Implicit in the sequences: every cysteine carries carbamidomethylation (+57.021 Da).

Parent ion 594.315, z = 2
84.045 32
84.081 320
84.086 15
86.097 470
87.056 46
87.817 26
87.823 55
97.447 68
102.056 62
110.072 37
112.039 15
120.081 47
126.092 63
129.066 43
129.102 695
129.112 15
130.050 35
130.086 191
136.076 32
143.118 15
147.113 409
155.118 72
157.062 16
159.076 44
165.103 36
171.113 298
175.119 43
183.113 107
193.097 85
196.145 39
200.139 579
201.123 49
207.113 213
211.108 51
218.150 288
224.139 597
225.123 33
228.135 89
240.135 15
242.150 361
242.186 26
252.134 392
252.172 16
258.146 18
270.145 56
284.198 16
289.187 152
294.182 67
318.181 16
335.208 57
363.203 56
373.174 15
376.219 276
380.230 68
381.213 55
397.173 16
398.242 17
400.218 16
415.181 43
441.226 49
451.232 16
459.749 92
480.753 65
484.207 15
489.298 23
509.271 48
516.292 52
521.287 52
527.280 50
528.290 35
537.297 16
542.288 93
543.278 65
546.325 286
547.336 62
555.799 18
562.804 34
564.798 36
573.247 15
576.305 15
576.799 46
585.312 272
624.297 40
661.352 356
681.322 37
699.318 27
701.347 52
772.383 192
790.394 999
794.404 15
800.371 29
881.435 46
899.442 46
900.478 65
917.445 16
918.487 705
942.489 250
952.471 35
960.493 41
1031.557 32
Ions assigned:
147.113 → y(1)
218.150 → y(2)
289.187 → y(3)
376.219 → y(4)
489.298 → y(5)
546.325 → y(6)
661.352 → y(7)
790.394 → y(8)
918.487 → y(9)
459.749 → y(9) 2+
516.292 → y(10) 2+
157.062 → b(1)
270.145 → b(2)
398.242 → b(3)
527.280 → b(4)
899.442 → b(8)
129.102 → y(1)-H2O
130.086 → y(1)-NH3
200.139 → y(2)-H2O
201.123 → y(2)-NH3
772.383 → y(8)-H2O
900.478 → y(9)-H2O
451.232 → y(9)-NH3 2+
252.134 → b(2)-H2O
380.230 → b(3)-H2O
381.213 → b(3)-NH3
509.271 → b(4)-H2O
624.297 → b(5)-H2O
681.322 → b(6)-H2O
794.404 → b(7)-H2O
881.435 → b(8)-H2O
441.226 → b(8)-H2O 2+
952.471 → b(9)-H2O
129.066 → a(1)
242.150 → a(2)
585.312 → precursor-H2O 2+
143.118 → internal-GI-CO
159.076 → internal-SA
171.113 → internal-GI
240.135 → internal-KE-H2O
242.186 → internal-LK
258.146 → internal-KE
373.174 → internal-KED
415.181 → internal-EDGI
84.045 → immonium E-H2O
84.081 → immonium K-NH3
86.097 → immonium L/I
87.056 → immonium N
102.056 → immonium E
Proposed peptide: (ac)-NLKEDGISAAK (probable)
Theoretical neutral mass: 1186.6194 Da
Matched intensity: 74%
Taxon: Mus musculus
Precursor neutral mass: 1186.615 Da
Order taken from the database: none

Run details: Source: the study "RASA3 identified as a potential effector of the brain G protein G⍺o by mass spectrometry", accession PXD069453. Origin (species): Mus musculus. Conditions of this sample: material: whole brain lysate immunoprecipitate; treatment: anti-Gαo IP, GTPγS; dose: 100 µM nucleotide; extract: gel plug in-gel tryptic digest. Digestion enzyme: trypsin. Spectra were recorded on Q Exactive Plus using HCD fragmentation.